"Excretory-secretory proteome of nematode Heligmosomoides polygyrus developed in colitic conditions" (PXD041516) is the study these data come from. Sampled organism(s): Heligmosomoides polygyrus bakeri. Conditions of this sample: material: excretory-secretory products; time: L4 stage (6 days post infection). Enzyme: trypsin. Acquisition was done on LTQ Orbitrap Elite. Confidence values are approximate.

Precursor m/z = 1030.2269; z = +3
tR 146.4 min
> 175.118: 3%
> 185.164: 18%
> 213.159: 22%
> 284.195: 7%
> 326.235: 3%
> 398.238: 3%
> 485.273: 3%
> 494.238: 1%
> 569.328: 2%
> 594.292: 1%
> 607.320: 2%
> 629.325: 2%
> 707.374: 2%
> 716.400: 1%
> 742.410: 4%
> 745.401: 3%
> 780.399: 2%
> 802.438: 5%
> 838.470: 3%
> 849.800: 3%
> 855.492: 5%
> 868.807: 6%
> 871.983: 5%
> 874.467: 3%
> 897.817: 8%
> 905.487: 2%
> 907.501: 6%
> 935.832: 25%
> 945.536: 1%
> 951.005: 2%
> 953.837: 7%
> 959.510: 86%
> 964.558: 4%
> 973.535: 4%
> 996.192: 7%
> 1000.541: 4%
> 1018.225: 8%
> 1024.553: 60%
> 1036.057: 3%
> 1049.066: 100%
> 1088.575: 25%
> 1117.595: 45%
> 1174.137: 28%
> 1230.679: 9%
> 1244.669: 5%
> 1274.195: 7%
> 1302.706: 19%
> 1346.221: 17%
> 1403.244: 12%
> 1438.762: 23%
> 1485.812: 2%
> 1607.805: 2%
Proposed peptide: IVANSGSILHPWATRPAEAVLSLSMQLAR
Posterior probability: 99%
Other possibilities: none
Modified residues: none
Molecular formula: C137H226N40O39S
Backbone bonds with an ion: 17 of 28
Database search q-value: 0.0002
Protein: Carboxylic ester hydrolase (ACE-1, F6LW93)
Position in protein: 242-270
Residues the ladder does not order: I1-V2, T14-R15, P16-E18, A19-V20, S22-A28
Peak assignments: 1049.066 y19 2+, 959.510 y27 3+, 1024.553 precursor-NH3 3+, 1117.595 y20 2+, 1174.137 y21 2+, 935.832 y26 3+, 1438.762 y27 2+, 213.159 b2, 1302.706 y24 2+, 185.164 a2, 1346.221 y25 2+, 1403.244 y26 2+, 1230.679 y22 2+, 1274.195 y23 2+, 284.195 b3, 907.501 y17 2+, 855.492 b9, 802.438 b15 2+, 871.983 y16 2+, 1000.541 y18 2+, 742.410 b8, 175.118 y1, 485.273 b5, 398.238 b4, 1036.057 b20 2+, 838.470 b9-NH3, 629.325 b7, 951.005 b18 2+, 905.487 y8, 1485.812 y14